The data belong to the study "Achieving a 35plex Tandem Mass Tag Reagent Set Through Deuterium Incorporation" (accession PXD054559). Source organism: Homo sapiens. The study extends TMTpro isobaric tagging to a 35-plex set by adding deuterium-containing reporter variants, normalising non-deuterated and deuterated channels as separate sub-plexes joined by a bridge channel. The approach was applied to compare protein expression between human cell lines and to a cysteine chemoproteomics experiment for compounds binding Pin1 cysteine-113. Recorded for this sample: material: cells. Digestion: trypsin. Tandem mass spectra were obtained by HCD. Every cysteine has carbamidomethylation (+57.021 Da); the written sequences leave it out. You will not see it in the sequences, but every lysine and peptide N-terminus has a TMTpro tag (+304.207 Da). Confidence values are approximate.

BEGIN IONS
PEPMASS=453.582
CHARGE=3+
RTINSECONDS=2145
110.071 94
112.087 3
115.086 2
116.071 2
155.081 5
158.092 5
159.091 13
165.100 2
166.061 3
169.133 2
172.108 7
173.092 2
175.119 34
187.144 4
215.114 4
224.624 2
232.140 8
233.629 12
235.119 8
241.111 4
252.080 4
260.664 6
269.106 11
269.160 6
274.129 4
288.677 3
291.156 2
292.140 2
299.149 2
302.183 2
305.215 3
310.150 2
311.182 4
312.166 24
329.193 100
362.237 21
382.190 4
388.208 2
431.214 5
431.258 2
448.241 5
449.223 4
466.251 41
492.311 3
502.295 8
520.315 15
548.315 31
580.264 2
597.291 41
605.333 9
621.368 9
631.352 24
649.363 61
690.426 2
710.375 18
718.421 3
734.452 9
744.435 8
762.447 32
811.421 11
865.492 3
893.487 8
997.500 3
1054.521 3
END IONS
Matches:
1. GWTLMHPGR - 0.99
Modified residues: only the fixed ones
Chemical formula: C55[13C]7H96N16[15N]2O14S
Explained intensity: 88%
Protein: Procollagen-lysine,2-oxoglutarate 5-dioxygenase 1 (PLOD1, Q02809)
Position in protein: 695-703
Residues whose order the peaks leave open: none
Peaks accounted for: [(175.119, "y1+"), (232.140, "y2+"), (329.193, "y3+"), (165.100, "y3++"), (466.251, "y4+"), (233.629, "y4++"), (597.291, "y5+"), (299.149, "y5++"), (710.375, "y6+"), (811.421, "y7+"), (997.500, "y8+"), (362.237, "b1+"), (548.315, "b2+"), (649.363, "b3+"), (762.447, "b4+"), (893.487, "b5+"), (158.092, "y1-NH3+"), (215.114, "y2-NH3+"), (311.182, "y3-H2O+"), (312.166, "y3-NH3+"), (448.241, "y4-H2O+"), (449.223, "y4-NH3+"), (580.264, "y5-NH3+"), (631.352, "b3-H2O+"), (744.435, "b4-H2O+"), (520.315, "a2+"), (621.368, "a3+"), (734.452, "a4+"), (865.492, "a5+"), (155.081, "internal PG"), (235.119, "internal HP"), (241.111, "internal MH-CO"), (269.106, "internal MH"), (292.140, "internal HPG"), (382.190, "internal LMH"), (110.071, "Imm-H"), (112.087, "Imm-R-NH3"), (159.091, "Imm-W"), (305.215, "tag ion")]